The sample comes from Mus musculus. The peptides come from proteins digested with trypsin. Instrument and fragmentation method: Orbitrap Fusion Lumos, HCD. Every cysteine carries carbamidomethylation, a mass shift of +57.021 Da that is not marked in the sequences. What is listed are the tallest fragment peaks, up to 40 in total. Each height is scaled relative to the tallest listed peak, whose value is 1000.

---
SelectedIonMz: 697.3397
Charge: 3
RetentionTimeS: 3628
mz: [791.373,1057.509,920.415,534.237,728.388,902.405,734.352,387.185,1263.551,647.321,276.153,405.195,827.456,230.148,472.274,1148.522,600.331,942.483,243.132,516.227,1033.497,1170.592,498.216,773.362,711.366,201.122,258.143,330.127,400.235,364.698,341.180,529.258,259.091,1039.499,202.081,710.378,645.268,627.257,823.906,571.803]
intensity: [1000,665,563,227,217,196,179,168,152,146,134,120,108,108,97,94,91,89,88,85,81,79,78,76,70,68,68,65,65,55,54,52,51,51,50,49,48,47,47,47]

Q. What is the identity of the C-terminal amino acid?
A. The residue is lysine (K).

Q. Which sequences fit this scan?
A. TKLEQQVDDLEGSLEQ[+0.9840]EK
Confidence in the match: firm

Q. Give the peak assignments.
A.
ion	m/z
int(SL)	201.122
b2	230.148
int(LE)	243.132
y2-H2O	258.143
int(EQ[+0.9840])	259.091
y2	276.153
int(VDD)	330.127
b6^2	364.698
y3-H2O	387.185
y3	405.195
b4	472.274
y4-H2O	516.227
b9^2	529.258
y4	534.237
b5	600.331
y5	647.321
b6-H2O	710.378
b6-NH3	711.366
b6	728.388
y6	734.352
y7-H2O	773.362
y7	791.373
b7	827.456
y8-H2O	902.405
y8	920.415
b8	942.483
y9	1033.497
b9-H2O	1039.499
b9	1057.509
y10	1148.522
b10	1170.592
y11	1263.551